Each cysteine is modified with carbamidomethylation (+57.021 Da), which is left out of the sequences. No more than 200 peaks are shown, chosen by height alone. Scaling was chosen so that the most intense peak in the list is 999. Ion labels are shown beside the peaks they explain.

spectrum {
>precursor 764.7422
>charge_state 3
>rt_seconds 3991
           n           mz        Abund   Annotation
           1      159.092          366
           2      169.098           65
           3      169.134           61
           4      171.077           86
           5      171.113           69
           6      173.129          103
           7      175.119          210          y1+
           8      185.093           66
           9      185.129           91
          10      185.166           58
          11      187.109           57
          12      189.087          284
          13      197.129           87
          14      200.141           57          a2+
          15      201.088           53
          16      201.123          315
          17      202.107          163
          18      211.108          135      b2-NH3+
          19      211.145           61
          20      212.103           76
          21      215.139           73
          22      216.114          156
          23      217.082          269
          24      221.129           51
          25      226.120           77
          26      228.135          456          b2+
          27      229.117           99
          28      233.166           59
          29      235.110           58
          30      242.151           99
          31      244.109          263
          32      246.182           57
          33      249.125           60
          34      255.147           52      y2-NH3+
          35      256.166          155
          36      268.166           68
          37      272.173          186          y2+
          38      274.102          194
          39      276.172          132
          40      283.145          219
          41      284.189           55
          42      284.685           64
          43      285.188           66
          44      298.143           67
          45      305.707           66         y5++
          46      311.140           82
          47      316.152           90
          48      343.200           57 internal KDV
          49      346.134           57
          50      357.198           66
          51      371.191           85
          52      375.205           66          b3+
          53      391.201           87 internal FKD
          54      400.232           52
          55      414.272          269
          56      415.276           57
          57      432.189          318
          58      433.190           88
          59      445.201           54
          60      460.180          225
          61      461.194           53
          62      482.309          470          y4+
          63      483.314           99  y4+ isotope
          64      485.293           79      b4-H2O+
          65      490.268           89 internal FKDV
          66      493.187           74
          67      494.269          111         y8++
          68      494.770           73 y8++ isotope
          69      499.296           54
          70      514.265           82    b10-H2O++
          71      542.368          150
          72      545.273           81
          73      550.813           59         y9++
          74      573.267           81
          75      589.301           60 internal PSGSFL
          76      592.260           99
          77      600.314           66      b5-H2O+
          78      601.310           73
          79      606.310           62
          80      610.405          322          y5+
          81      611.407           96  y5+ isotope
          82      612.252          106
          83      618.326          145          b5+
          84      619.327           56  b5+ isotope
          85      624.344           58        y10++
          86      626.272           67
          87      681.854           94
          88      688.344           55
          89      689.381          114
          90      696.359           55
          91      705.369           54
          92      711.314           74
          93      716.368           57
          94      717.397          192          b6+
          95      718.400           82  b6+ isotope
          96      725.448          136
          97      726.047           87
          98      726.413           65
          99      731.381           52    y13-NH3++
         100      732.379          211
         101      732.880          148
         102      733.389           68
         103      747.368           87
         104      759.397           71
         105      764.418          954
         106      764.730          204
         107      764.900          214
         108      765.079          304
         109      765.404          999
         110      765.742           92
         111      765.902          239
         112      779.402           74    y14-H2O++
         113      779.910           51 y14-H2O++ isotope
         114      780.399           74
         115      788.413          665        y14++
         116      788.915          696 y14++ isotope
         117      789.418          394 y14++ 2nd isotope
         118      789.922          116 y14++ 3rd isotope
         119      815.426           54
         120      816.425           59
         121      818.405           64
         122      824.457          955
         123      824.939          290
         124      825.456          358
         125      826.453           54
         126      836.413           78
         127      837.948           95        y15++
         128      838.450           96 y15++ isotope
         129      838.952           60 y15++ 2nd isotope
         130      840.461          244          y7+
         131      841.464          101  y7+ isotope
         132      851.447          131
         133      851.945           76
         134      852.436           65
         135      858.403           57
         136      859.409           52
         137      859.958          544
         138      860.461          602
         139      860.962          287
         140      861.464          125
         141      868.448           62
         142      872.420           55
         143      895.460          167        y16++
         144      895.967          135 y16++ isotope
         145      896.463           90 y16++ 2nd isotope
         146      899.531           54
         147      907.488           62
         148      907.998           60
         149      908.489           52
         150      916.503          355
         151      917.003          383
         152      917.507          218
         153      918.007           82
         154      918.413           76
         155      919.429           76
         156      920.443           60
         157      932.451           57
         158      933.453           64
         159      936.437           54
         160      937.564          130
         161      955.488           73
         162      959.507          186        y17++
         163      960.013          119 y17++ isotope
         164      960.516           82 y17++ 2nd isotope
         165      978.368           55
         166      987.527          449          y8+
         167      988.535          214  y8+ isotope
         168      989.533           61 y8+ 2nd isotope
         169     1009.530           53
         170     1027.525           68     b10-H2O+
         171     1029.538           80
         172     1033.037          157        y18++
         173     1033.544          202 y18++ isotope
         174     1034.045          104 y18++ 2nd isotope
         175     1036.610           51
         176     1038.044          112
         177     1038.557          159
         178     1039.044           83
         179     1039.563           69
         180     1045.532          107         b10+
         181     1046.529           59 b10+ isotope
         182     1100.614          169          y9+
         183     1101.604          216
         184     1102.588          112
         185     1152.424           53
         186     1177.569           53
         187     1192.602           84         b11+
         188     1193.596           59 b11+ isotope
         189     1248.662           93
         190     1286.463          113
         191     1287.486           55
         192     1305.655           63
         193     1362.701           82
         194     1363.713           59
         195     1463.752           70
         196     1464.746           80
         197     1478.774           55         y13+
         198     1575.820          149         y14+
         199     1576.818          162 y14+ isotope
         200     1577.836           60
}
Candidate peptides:
1) VQFKDVPSGSFLFDDKPLPR - high
Modifications: none | Formula: C107H162N26O30 | Theoretical neutral mass: 2291.1950 Da | Precursor mass error: +4.3 ppm | Share of listed intensity explained: 32% | Bond coverage: 14 of 19 | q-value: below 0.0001 | Protein: Glucose-6-phosphate 1-dehydrogenase (G6PDH, D7FLD0) | Protein's organism: Ectocarpus siliculosus | Neutral mass: 2291.205 Da | Order not fixed by the main ion series: V1-Q2, S8-S10, P17-L18

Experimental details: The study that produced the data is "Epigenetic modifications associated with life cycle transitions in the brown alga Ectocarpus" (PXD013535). The sample under study is from Ectocarpus siliculosus. The sample: strain: Ec32; material: histones from isolated nuclei; extract: acid-extracted histones, SDS-PAGE gel band, protease digest. enzyme=trypsin. Precursors were fragmented using HCD; instrument: Q Exactive HF-X.